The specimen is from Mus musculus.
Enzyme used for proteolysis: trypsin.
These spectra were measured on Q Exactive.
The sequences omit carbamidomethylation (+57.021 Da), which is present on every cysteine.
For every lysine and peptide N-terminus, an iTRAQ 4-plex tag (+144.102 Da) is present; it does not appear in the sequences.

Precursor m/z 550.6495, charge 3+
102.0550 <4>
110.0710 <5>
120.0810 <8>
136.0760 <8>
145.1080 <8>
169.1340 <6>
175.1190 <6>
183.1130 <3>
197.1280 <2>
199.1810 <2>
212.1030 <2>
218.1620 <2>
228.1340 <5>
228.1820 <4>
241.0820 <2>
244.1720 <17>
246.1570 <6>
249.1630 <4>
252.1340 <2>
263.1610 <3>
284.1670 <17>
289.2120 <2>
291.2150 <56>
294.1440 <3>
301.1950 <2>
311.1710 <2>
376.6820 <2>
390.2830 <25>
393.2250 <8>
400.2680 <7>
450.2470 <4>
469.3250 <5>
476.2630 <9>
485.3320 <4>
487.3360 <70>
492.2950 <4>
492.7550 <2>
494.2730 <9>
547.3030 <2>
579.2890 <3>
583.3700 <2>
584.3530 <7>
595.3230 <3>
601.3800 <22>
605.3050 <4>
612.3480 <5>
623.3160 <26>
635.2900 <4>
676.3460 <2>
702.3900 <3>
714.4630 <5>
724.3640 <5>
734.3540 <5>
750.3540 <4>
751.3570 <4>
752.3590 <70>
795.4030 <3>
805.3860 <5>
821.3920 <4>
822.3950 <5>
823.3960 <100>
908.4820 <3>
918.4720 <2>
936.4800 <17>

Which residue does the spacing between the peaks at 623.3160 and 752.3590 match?
The spacing comes out at 129.0430. That corresponds to glutamate (E), residue mass 129.0426.

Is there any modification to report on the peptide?
Nope.

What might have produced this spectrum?
TFTEEALLNPVK
Estimated confidence: near certain, 99%
Close rivals: -

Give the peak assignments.
b6 823.3960; y3 487.3360; b5 752.3590; y1 291.2150; b4 623.3160; y2 390.2830; y4 601.3800; y3++ 244.1720; b7 936.4800; b3-H2O 476.2630; b3 494.2730; b2 393.2250; cleaved tag 145.1080; immonium F 120.0810; y4-NH3 584.3530; internal PV-CO 169.1340; b1 246.1570; b6-H2O 805.3860; b5-H2O 734.3540; internal LN 228.1340; y3-H2O 469.3250; y5 714.4630; a5 724.3640; immonium E 102.0550; b4-H2O 605.3050; a4 595.3230; a6 795.4030; a7 908.4820; internal PV 197.1280; internal NPV 311.1710; internal NP 212.1030; a1 218.1620; b7-H2O 918.4720; y4-H2O 583.3700; y4++ 301.1950

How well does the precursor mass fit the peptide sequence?
Using the theoretical m/z of 550.6499, one obtains an error of -0.8 ppm.

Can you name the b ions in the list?
b1, b2, b3, b4, b5, b6 and b7.

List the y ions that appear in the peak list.
y1, y2, y3, y4 and y5.